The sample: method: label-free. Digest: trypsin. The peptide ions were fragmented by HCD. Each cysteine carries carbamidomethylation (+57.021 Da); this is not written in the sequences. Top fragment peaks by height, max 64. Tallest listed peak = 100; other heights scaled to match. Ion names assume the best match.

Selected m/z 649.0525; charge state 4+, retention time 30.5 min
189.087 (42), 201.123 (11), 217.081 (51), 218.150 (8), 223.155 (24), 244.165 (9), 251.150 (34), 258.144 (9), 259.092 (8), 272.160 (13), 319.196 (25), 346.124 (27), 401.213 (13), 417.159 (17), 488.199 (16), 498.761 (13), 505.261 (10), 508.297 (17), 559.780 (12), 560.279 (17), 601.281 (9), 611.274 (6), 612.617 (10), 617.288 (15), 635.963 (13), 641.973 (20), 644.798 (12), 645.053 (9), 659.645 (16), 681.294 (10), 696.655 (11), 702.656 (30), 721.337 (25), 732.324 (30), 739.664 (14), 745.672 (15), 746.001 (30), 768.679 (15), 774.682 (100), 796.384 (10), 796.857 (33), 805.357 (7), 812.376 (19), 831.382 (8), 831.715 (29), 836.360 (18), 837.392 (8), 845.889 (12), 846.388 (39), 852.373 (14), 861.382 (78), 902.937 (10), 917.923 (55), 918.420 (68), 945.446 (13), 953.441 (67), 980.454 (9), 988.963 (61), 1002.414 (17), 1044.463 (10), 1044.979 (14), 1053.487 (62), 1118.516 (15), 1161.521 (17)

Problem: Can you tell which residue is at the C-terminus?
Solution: The residue is lysine (K).

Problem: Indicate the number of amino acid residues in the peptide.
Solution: Its length is 24 residues.

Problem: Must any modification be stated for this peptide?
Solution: Negative.

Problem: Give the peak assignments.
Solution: 218.150 (y2+ +AK) | 319.196 (y3+ +T) | 505.261 (y5+ +AD) | 721.337 (y7+ +SE) | 836.360 (y8+ +D) | 611.274 (y11++ +RND) | 796.857 (y14++ +ENK) | 861.382 (y15++ +E) | 917.923 (y16++ +I) | 953.441 (y17++ +A) | 635.963 (y17+++) | 988.963 (y18++ +A) | 659.645 (y18+++) | 1053.487 (y19++ +E) | 702.656 (y19+++) | 745.672 (y20+++ +E) | 1161.521 (y21++ +S) | 774.682 (y21+++) | 812.376 (y22+++ +I) | 831.382 (y23+++ +G) | 272.160 (b3+ +TGI) | 980.454 (b18++) | 1044.979 (b19++ +E) | 201.123 (y2-NH3+) | 852.373 (y15-H2O++) | 244.165 (a3+) | 644.798 (precursor-NH3++++) | 189.087 (internal SE-CO) | 217.081 (internal SE) | 258.144 (internal GIS) | 259.092 (internal EE) | 346.124 (internal SEE) | 417.159 (internal SEEA) | 645.053 (precursor-NH3++++ 13C) | 746.001 (y20+++ 13C) | 918.420 (y16++ 13C)

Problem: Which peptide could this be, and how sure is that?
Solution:
#1 TGISEEAAIEENKRNDDSEADTAK (99%)

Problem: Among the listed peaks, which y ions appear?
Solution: y2, y3, y5, y7, y8, y11, y14, y15, y16, y17, y18, y19, y20, y21, y22 and y23.

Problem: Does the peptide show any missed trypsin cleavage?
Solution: It contains 2, located after K13 and R14.

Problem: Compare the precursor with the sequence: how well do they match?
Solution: Theoretical m/z = 649.0520, thus error = +0.8 ppm.

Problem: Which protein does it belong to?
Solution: Telomere-associated protein RIF1 (RIF1, Q5UIP0), residues 1935 to 1958.